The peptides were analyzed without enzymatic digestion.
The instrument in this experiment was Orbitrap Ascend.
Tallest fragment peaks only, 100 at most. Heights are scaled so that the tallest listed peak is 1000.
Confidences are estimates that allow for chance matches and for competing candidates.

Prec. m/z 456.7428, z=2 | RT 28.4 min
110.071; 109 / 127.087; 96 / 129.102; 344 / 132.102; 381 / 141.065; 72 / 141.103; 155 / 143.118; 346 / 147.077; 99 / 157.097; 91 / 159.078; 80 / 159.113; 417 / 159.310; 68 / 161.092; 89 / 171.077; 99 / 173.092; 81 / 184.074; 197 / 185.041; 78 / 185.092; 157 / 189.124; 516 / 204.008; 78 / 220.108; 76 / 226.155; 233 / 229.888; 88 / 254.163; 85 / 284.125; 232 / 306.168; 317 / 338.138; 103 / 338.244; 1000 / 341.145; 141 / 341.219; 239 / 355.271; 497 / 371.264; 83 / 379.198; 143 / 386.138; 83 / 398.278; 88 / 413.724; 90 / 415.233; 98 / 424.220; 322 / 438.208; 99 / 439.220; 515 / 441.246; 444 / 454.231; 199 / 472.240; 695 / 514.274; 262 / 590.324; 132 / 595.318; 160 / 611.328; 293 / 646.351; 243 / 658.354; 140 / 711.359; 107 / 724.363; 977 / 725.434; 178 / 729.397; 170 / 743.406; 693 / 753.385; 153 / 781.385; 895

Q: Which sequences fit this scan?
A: KPSQPGEGL
Probability correct: 99%

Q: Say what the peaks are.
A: y1+ 132.102 | y2+ 189.124 | y5+ 472.240 | b2+ 226.155 | b4+ 441.246 | b6+ 595.318 | b7+ 724.363 | b8+ 781.385 | y5-H2O+ 454.231 | b4-NH3+ 424.220 | a8+ 753.385 | int PGE 284.125 | int PGEG 341.145

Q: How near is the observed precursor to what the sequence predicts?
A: -0.2 ppm, based on a calculated m/z of 456.7429.

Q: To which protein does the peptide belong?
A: Tyrosine-protein kinase ABL1 (ABL1, P00519), residues 947 to 955.